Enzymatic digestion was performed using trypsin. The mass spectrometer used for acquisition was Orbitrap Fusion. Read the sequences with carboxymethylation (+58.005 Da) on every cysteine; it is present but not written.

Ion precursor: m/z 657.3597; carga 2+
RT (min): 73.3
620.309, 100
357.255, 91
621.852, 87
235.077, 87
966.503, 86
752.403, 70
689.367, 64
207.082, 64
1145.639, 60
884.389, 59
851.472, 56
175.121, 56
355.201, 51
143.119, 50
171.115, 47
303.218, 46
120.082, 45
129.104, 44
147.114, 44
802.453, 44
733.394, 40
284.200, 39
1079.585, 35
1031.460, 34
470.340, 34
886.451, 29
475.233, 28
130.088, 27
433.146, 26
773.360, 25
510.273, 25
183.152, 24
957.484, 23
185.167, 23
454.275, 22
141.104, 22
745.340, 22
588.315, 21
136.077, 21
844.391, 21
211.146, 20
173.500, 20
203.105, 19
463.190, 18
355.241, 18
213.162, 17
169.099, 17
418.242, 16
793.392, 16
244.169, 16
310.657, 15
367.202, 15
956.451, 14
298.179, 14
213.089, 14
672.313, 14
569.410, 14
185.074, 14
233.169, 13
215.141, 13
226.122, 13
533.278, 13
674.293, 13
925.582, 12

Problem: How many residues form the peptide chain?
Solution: Number of residues: 12.

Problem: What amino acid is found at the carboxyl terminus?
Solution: Lysine (K).

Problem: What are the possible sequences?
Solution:
* APGM[+31.9898]DQLVLPIK, probability 0.90

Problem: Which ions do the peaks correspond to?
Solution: 357.255 y3; 621.852 y11^2; 1145.639 y10; 129.104 y1-18; 147.114 y1; 470.340 y4; 130.088 y1-17; 433.146 internal PGM[+31.9898]D; 957.484 b9; 141.104 a2; 844.391 b8; 169.099 b2; 569.410 y5; 226.122 b3; 674.293 internal PGM[+31.9898]DQL; 925.582 y8

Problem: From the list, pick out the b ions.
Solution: b2, b3, b8 and b9.

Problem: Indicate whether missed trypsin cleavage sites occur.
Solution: No missed cleavages.

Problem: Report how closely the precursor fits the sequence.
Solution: The m/z should be 657.3603 in theory, so the error is -0.9 ppm.

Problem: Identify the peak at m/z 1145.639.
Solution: What appears at m/z 1145.639 is y10, namely the last 10 residues (GMDQLVLPIK), charge 1+.